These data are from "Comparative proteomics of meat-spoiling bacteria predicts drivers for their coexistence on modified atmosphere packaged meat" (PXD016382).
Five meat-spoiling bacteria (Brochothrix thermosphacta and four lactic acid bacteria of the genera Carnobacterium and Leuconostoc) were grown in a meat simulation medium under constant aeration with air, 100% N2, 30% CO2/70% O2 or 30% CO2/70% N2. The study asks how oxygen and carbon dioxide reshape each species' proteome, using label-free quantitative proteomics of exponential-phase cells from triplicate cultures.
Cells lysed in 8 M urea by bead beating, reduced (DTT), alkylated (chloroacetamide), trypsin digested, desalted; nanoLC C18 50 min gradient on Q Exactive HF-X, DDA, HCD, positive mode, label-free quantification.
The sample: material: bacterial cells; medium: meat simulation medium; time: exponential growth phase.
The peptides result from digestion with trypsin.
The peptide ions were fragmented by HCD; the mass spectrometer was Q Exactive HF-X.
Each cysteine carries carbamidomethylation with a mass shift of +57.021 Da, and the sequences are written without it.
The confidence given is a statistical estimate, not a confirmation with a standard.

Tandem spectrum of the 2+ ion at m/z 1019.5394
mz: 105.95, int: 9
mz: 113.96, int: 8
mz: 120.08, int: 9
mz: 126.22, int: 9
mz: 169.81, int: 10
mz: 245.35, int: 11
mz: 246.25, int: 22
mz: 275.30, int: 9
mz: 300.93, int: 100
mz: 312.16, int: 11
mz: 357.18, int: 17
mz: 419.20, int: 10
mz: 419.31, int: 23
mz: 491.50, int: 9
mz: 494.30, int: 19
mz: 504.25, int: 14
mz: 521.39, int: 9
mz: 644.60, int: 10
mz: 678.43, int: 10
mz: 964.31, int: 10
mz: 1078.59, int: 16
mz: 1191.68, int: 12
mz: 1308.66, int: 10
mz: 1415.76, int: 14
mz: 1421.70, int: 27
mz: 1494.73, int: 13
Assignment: GGLEFIDDIDGVEAIFVTK (prob. 90%)
Mods: none
Formula: C93H144N20O31
Error: +16.5 ppm
Protein match: FAD:protein FMN transferase (RAK27_12655, A0AAW9K188)
Protein positions: 321-339
Organism: Carnobacterium maltaromaticum
Neutral mass: 2037.064 Da
Explained peaks:
1421.70 → y13
494.30 → y4
357.18 → b4
1078.59 → y10
504.25 → b5
1191.68 → y11
678.43 → y6
120.08 → immonium F